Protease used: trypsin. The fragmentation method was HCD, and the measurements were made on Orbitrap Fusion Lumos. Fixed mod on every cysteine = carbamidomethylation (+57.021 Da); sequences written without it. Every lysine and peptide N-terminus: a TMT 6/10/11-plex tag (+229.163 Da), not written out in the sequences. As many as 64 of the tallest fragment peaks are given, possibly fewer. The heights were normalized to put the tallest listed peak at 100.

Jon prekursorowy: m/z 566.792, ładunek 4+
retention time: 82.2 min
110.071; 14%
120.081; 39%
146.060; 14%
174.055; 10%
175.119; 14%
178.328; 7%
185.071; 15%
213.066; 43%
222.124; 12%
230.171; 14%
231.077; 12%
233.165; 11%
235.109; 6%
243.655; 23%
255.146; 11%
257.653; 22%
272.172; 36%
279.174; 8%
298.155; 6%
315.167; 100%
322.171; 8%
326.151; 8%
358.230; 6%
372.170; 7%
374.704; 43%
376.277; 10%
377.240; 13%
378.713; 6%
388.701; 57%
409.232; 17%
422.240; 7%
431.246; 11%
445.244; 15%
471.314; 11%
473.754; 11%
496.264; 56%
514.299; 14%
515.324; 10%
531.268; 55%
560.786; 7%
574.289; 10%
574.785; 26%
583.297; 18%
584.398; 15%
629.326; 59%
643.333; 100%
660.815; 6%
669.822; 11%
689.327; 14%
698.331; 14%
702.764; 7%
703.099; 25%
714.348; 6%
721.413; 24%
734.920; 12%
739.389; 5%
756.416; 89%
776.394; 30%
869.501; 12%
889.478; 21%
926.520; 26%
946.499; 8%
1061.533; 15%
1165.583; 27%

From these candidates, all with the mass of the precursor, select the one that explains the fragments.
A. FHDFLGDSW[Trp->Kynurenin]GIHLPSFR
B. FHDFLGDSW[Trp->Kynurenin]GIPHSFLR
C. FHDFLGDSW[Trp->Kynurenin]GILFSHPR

Answer: C (FHDFLGDSW[Trp->Kynurenin]GILFSHPR). Number of matched b and y ions: 21 for A, 21 for B and 26 for C.

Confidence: strong, 90%
Explained peaks:
- y5, 643.333
- b3++, 315.167
- y6, 756.416
- b3, 629.326
- b4++, 388.701
- y4, 496.264
- b7++, 531.268
- imm. F, 120.081
- y2, 272.172
- b4, 776.394
- b8++, 574.785
- y8, 926.520
- b2++, 257.653
- b5, 889.478
- y3, 409.232
- b5++, 445.244
- b7, 1061.533
- y1, 175.119
- b2, 514.299
- b10-H2O++, 689.327
- whole tag, 230.171
- imm. H, 110.071
- b10++, 698.331
- b1, 377.240
- y7, 869.501
- y2-NH3, 255.146
- b6++, 473.754
- b9++, 669.822
- y5++, 322.171
- b6, 946.499
- int FSH, 372.170
- b9-H2O++, 660.815
- y6++, 378.713
- int FS, 235.109
- y6-NH3, 739.389